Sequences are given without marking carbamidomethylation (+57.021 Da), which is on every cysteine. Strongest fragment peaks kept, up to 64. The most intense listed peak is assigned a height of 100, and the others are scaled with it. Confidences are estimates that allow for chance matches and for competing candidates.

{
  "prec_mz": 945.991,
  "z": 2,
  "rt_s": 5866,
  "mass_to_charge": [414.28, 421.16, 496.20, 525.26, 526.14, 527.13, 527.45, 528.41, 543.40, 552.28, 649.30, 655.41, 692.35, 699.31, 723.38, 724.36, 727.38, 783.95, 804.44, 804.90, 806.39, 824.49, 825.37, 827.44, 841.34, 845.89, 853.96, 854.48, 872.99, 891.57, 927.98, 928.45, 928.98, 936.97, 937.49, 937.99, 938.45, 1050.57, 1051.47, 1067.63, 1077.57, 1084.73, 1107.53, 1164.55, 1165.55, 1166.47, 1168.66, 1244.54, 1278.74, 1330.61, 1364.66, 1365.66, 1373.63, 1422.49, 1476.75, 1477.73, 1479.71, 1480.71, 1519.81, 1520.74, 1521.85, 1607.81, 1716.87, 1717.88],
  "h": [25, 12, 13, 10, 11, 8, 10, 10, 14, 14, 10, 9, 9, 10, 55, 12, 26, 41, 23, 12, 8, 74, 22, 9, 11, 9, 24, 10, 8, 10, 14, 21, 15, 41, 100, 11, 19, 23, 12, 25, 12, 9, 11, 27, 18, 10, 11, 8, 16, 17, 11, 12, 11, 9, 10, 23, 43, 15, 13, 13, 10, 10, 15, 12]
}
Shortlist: {"LAVQGGSNGGLLTGNMFVR": "firm, 99%"}
PTMs: none | Formula: C81H135N25O25S | Theoretical neutral mass: 1889.9782 Da | Share of listed intensity explained: 52% | Protein match: Prolyl endopeptidase (AB1Y20_008671, A0AB34ITX2) | Location: 580-598 | Organism: Prymnesium parvum | Neutral mass: 1889.967 Da
Fragment ions: 824.49 y7 | 723.38 y6 | 1479.71 y15 | 936.97 p-H2O²⁺ | 1164.55 y11 | 727.38 b8 | 1067.63 b12 | 853.96 y17²⁺ | 804.44 y16²⁺ | 1050.57 y9 | 825.37 y7 M+1 | 1165.55 y11 M+1 | 1278.74 y12 | 1716.87 b18 | 1480.71 y15 M+1 | 552.28 y4 | 1717.88 b18 M+1 | 1051.47 y9 M+1 | 1365.66 y13 | 724.36 y6 M+1 | 421.16 y3 | 1107.53 y10 | 1168.66 b13 | 841.34 b10 | 699.31 a8 | 649.30 y5-NH3 | 1607.81 y16 | 806.39 y7-H2O

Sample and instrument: Sample origin: Prymnesium parvum. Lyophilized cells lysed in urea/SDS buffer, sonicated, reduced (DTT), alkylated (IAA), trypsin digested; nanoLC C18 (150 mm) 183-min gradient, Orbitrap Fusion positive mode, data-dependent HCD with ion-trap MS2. The proteins had been digested by trypsin. Peptides were fragmented with CID and the spectra were recorded on Orbitrap Fusion. Fragment tolerance: 0.5 m/z.